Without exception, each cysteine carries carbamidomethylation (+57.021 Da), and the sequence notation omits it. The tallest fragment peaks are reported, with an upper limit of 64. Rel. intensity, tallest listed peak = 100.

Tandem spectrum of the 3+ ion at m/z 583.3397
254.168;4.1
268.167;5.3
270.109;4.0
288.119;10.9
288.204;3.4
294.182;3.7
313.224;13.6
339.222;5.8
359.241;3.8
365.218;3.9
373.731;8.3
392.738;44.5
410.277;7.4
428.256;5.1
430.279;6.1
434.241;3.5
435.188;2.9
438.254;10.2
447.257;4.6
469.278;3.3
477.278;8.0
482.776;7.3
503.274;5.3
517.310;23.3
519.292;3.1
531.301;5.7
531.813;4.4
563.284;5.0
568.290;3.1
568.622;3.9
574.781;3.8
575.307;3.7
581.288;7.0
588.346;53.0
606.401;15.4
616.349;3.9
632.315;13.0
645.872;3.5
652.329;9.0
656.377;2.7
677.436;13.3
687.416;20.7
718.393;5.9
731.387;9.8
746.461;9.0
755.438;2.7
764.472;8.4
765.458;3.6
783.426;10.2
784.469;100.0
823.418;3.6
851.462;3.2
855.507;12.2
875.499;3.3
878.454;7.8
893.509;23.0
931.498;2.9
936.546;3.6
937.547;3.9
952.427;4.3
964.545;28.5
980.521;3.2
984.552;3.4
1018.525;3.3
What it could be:
1. KALPPVASEAPVASALAR [almost certain]
Modified residues: none | Chemical formula: C78H134N22O23 | Calculated mass: 1746.9992 Da | Precursor mass error: -1.1 ppm | Bond coverage: 13 of 17 | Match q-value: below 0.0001 | Species: Myxococcus xanthus
Annotated peaks:
254.168;4.1 [b5++]
268.167;5.3 [internal PVA]
270.109;4.0 [internal ASE-H2O]
288.119;10.9 [internal ASE]
288.204;3.4 [?]
294.182;3.7 [internal PPV]
313.224;13.6 [b3+]
339.222;5.8 [b7++]
359.241;3.8 [y3+]
365.218;3.9 [internal PPVA]
373.731;8.3 [b8-H2O++]
392.738;44.5 [y8++]
410.277;7.4 [b4+]
428.256;5.1 [y9++]
430.279;6.1 [y4+]
434.241;3.5 [?]
435.188;2.9 [?]
438.254;10.2 [b9-H2O++]
447.257;4.6 [b9++]
469.278;3.3 [?]
477.278;8.0 [?]
482.776;7.3 [b10++]
503.274;5.3 [?]
517.310;23.3 [y5+]
519.292;3.1 [?]
531.301;5.7 [b11++]
531.813;4.4 [?]
563.284;5.0 [?]
568.290;3.1 [?]
568.622;3.9 [?]
574.781;3.8 [?]
575.307;3.7 [?]
581.288;7.0 [?]
588.346;53.0 [y6+]
606.401;15.4 [b6+]
616.349;3.9 [?]
632.315;13.0 [?]
645.872;3.5 [?]
652.329;9.0 [?]
656.377;2.7 [?]
677.436;13.3 [b7+]
687.416;20.7 [y7+]
718.393;5.9 [y15++]
731.387;9.8 [?]
746.461;9.0 [b8-H2O+]
755.438;2.7 [?]
764.472;8.4 [b8+]
765.458;3.6 [?]
783.426;10.2 [?]
784.469;100.0 [y8+]
823.418;3.6 [?]
851.462;3.2 [?]
855.507;12.2 [y9+]
875.499;3.3 [b9-H2O+]
878.454;7.8 [?]
893.509;23.0 [b9+]
931.498;2.9 [?]
936.546;3.6 [?]
937.547;3.9 [?]
952.427;4.3 [?]
964.545;28.5 [b10+]
980.521;3.2 [?]
984.552;3.4 [y10+]
1018.525;3.3 [?]

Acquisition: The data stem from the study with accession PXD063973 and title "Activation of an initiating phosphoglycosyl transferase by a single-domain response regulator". Derived from Myxococcus xanthus DK 1622. Sample details: strain: DK1622 background; material: cells. The proteins were cleaved with trypsin. MS/MS on Orbitrap Exploris 480, fragmentation by HCD.